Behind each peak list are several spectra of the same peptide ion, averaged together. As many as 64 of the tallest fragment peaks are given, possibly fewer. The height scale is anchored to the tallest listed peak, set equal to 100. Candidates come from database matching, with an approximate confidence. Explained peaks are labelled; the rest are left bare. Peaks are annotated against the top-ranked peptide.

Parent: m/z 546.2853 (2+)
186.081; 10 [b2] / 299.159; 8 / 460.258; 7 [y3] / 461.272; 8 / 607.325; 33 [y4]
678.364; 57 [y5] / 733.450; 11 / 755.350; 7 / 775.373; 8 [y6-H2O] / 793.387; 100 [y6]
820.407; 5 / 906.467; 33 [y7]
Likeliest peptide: ANIDAFWVR
Posterior probability: 99%
Mods: none
Elemental formula: C51H74N14O13
Calculated mass: 1090.5560 Da

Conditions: Sample source (organism): Zea mays. The peptide ions were fragmented by CID.